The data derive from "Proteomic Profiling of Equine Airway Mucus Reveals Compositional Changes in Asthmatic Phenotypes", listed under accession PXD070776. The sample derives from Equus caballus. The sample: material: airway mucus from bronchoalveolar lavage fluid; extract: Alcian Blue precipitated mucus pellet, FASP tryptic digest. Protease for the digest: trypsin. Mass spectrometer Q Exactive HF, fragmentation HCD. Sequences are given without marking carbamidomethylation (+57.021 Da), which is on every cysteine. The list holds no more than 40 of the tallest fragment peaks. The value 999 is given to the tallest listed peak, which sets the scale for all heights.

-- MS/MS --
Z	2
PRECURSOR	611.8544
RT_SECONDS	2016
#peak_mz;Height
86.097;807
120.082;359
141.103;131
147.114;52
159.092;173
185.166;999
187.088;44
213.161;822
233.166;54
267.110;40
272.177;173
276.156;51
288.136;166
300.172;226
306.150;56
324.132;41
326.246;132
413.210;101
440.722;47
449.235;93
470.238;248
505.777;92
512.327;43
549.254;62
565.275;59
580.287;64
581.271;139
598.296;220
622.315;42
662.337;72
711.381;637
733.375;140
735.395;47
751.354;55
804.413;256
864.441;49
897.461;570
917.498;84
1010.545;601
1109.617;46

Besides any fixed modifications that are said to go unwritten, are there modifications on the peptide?
None to report.

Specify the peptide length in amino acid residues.
Residue count: 10.

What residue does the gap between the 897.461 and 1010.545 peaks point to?
Taking the difference yields 113.084, in agreement with leucine or isoleucine (L/I), residue mass 113.084.

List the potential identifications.
LVLWLQGHEK
Confidence: firm

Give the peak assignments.
immonium L/I 86.097, y1+ 147.114, immonium W 159.092, a2+ 185.166, b2+ 213.161, internal-HE 267.110, internal-LW-CO 272.177, y2+ 276.156, internal-LW 300.172, internal-GHE 324.132, b3+ 326.246, y7-NH3++ 440.722, y7++ 449.235, y4+ 470.238, y8++ 505.777, b4+ 512.327, y5-H2O+ 580.287, y5-NH3+ 581.271, y5+ 598.296, y6+ 711.381, y7+ 897.461, y8+ 1010.545, y9+ 1109.617

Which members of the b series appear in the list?
b2, b3 and b4.

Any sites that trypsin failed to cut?
Missed sites: 0.

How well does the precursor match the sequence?
The calculated m/z comes out at 611.8508, for an error of +5.9 ppm.

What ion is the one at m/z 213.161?
Peak m/z 213.161 -> b2+: the first 2 residues (LV), charge 1+.